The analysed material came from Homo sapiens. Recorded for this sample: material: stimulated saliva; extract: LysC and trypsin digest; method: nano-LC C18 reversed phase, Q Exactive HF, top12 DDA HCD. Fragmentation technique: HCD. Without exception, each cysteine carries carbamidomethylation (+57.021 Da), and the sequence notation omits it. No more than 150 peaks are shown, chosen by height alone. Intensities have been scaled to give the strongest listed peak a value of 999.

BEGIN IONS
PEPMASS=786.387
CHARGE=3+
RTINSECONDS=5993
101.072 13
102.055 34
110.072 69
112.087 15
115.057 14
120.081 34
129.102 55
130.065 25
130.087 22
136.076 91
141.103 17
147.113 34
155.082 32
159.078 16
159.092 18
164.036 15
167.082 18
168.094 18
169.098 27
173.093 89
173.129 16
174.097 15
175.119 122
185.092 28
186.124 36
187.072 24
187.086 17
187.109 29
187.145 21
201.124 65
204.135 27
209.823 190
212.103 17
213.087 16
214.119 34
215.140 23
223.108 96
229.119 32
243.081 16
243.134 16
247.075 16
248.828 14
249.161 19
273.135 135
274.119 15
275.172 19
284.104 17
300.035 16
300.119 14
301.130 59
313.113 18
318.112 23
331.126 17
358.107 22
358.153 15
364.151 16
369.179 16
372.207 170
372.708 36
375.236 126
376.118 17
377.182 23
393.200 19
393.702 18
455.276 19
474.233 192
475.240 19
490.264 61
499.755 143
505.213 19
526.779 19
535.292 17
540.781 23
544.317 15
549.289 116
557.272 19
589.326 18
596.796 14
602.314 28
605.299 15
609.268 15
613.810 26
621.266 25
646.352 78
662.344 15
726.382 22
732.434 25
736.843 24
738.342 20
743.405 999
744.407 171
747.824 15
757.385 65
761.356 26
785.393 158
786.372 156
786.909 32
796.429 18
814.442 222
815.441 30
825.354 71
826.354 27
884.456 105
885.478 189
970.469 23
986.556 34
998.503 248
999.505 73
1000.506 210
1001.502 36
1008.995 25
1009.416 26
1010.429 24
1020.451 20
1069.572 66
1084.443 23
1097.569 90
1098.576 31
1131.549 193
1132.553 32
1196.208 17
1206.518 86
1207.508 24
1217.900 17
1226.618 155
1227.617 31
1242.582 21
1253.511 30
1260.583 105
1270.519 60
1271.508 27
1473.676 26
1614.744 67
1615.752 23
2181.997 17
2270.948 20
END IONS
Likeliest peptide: LRGQTGGDVNVEMDAAPGVDLSR
Estimated confidence: 0.99
Matched intensity: 62%
Annotated peaks:
743.405,y7
998.503,b10
814.442,y8
1000.506,y10
1131.549,y11
885.478,y9
744.407,y7 iso1
372.207,y7++
1226.618,b12
499.755,b10++
375.236,y3
175.119,y1
549.289,b11++
1260.583,y12
884.456,b9
1097.569,b11
646.352,y6
999.505,b10 iso1
1614.744,b16
1069.572,a11
201.124,internal LS
490.264,y4
186.124,internal VN-CO
1001.502,y10 iso1
372.708,y7++ iso1
102.055,Imm-E
214.119,internal VN
229.119,internal VE
155.082,internal PG
1132.553,y11 iso1
1098.576,b11 iso1
1227.617,b12 iso1
815.441,y8 iso1
169.098,internal AP
613.810,b12++
187.072,internal DA
736.843,b14++
318.112,internal MDA
540.781,b11-NH3++
1615.752,b16 iso1
358.107,internal EMD-H2O
726.382,y7-NH3
1242.582,y12-H2O
455.276,b4
557.272,y11-H2O++
393.200,b8++
589.326,y5
393.702,b8++ iso1
796.429,y8-H2O
376.118,internal EMD
141.103,internal AP-CO
331.126,internal TGGD
369.179,internal PGVD
159.078,internal TG
247.075,internal MD
173.129,internal LS-CO
605.299,b12-NH3++
112.087,Imm-R-NH3
101.072,Imm-Q